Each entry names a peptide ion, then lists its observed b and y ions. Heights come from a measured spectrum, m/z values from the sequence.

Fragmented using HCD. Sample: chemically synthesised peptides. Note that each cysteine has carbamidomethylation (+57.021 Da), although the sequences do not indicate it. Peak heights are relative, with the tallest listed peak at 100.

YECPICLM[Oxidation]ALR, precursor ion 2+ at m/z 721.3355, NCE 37
175.119	69	y1
288.203	11	y2
293.113	100	b2
359.240	25	y3
390.199	6	y6²⁺
453.144	28	b3
495.267	8	y8²⁺
506.276	14	y4
575.282	6	y9²⁺
619.360	25	y5
779.390	61	y6
892.474	22	y7
989.527	56	y8
1149.558	14	y9

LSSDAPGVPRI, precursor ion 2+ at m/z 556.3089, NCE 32
201.123	12	b2
319.703	20	y6²⁺
355.221	2	y7²⁺
385.256	17	y3
403.182	4	b4
474.219	4	b5
484.324	2	y4
541.346	11	y5
638.398	100	y6
709.436	26	y7
824.462	10	y8
911.495	24	y9
980.516	2	b10
998.527	17	y10

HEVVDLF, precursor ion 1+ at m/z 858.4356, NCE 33
267.109	100	b2
366.177	64	b3
465.246	29	b4
580.273	52	b5
693.357	22	b6

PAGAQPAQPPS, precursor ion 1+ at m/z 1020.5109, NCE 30
169.097	6	b2
203.103	19	y2
226.119	7	b3
297.156	60	b4
300.155	100	y3
425.214	51	b5
428.214	3	y4
522.267	11	b6
593.304	33	b7
596.304	35	y6
721.363	51	b8
818.416	4	b9

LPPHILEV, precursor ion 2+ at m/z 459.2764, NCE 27
118.086	36	y1
211.144	33	b2
247.129	16	y2
279.674	7	b5²⁺
336.216	6	b6²⁺
360.213	5	y3
400.737	28	b7²⁺
402.734	59	y7²⁺
445.256	25	b4
473.297	3	y4
558.340	50	b5
610.356	6	y5
671.424	34	b6
707.409	100	y6
800.466	40	b7
804.461	74	y7

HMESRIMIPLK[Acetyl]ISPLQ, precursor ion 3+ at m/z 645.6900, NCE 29
147.076	69	y1
260.160	12	y2
269.107	4	b2
357.213	46	y3
443.207	2	b7²⁺
444.245	19	y4
499.749	18	b8²⁺
548.276	5	b9²⁺
604.818	16	b10²⁺
689.870	100	b11²⁺
746.412	24	b12²⁺
789.928	31	b13²⁺
838.455	5	b14²⁺
885.407	4	b7
894.997	5	b15²⁺
998.491	59	b8
1208.628	11	b10
1378.733	5	b11

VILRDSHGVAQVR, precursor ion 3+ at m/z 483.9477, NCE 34
175.119	16	y1
213.160	8	b2
274.187	4	y2
383.720	14	y7²⁺
402.246	12	y3
411.235	21	b7²⁺
427.236	15	y8²⁺
439.746	43	b8²⁺
473.283	57	y4
482.345	3	b4
484.749	2	y9²⁺
489.280	10	b9²⁺
524.799	6	b10²⁺
562.800	7	y10²⁺
572.352	24	y5
588.828	3	b11²⁺
597.372	32	b5
619.342	87	y11²⁺
629.373	100	y6
675.884	51	y12²⁺
684.404	26	b6
766.432	3	y7
821.463	3	b7
853.464	3	y8
878.484	3	b8
968.491	2	y9

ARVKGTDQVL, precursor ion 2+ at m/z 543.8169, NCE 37
132.102	35	y1
228.146	20	b2
231.170	22	y2
307.193	12	b6²⁺
327.214	20	b3
364.706	43	b7²⁺
428.735	40	b8²⁺
455.309	17	b4
478.270	15	b9²⁺
512.330	8	b5
613.378	24	b6
728.405	100	b7
856.464	86	b8
955.532	6	b9